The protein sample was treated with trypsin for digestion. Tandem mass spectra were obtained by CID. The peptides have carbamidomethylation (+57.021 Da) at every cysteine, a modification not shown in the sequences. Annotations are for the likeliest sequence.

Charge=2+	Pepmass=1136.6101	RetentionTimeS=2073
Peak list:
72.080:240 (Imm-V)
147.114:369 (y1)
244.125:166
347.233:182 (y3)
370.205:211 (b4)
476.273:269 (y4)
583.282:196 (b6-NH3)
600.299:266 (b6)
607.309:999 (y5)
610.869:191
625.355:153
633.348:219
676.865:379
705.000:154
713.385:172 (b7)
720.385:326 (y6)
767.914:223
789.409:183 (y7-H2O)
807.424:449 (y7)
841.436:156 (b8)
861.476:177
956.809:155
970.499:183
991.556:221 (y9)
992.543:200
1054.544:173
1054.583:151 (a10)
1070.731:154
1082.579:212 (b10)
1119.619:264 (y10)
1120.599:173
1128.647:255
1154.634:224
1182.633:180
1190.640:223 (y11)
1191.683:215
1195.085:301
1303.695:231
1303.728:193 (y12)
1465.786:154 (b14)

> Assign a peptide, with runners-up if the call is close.
#1 LGAQETLQQLAQALSLMETVK (prob. 0.99)